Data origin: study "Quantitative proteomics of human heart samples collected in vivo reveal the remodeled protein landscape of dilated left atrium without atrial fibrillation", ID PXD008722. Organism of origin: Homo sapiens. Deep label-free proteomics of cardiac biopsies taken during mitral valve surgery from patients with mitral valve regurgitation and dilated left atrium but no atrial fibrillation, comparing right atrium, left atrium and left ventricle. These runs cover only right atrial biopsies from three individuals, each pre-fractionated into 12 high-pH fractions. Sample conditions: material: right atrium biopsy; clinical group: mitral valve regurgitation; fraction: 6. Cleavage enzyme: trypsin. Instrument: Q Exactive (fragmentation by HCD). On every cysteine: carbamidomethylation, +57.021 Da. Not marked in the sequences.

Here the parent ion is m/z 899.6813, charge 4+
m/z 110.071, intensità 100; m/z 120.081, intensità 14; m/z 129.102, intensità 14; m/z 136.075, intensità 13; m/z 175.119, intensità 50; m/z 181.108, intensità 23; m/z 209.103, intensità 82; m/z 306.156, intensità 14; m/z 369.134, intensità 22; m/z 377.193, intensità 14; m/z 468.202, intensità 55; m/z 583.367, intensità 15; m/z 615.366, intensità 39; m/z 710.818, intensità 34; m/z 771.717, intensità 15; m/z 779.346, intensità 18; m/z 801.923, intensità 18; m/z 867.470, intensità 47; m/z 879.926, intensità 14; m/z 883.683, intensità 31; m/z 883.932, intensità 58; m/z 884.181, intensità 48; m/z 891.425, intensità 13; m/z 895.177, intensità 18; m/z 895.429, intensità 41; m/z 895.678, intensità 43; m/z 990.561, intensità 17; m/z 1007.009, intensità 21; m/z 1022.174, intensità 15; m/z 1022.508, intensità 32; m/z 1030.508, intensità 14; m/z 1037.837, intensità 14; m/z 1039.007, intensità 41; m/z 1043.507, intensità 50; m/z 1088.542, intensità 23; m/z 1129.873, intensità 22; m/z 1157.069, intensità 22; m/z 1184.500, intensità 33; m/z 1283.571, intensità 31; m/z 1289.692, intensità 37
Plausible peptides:
1. HACVPVDFEEVHVSSNADEEDIRNAIM(+15.99)AIRR | 90%
Molecular formula: C150H239N47O52S2
Calculated mass: 3594.6944 Da
Error: +0.5 ppm
From protein: Isocitrate dehydrogenase [NAD] subunit gamma, mitochondrial (IDH3G, P51553)
Species: Homo sapiens
Order taken from the database: H1-A2, P5-D7, F8-E10, S14-D18, E19-D21, I22-R30
Peaks accounted for:
m/z 110.071, intensità 100 imm H; m/z 120.081, intensità 14 imm F; m/z 129.102, intensità 14 unknown; m/z 136.075, intensità 13 unknown; m/z 175.119, intensità 50 y1; m/z 181.108, intensità 23 a2; m/z 209.103, intensità 82 b2; m/z 306.156, intensità 14 unknown; m/z 369.134, intensità 22 b3; m/z 377.193, intensità 14 unknown; m/z 468.202, intensità 55 b4; m/z 583.367, intensità 15 y10-CH4SO++; m/z 615.366, intensità 39 y10++; m/z 710.818, intensità 34 b12++; m/z 771.717, intensità 15 y20+++; m/z 779.346, intensità 18 b7; m/z 801.923, intensità 18 y13++; m/z 867.470, intensità 47 unknown; m/z 879.926, intensità 14 unknown; m/z 883.683, intensità 31 precursor-CH4SO++++; m/z 883.932, intensità 58 precursor-CH4SO++++ iso1; m/z 884.181, intensità 48 precursor-CH4SO++++ iso2; m/z 891.425, intensità 13 unknown; m/z 895.177, intensità 18 precursor-H2O++++; m/z 895.429, intensità 41 precursor-NH3++++; m/z 895.678, intensità 43 precursor-NH3++++ iso1; m/z 990.561, intensità 17 unknown; m/z 1007.009, intensità 21 y18-CH4SO++; m/z 1022.174, intensità 15 unknown; m/z 1022.508, intensità 32 unknown; m/z 1030.508, intensità 14 unknown; m/z 1037.837, intensità 14 unknown; m/z 1039.007, intensità 41 y18++; m/z 1043.507, intensità 50 y27+++; m/z 1088.542, intensità 23 y19++; m/z 1129.873, intensità 22 y29+++; m/z 1157.069, intensità 22 y20++; m/z 1184.500, intensità 33 b10; m/z 1283.571, intensità 31 b11; m/z 1289.692, intensità 37 unknown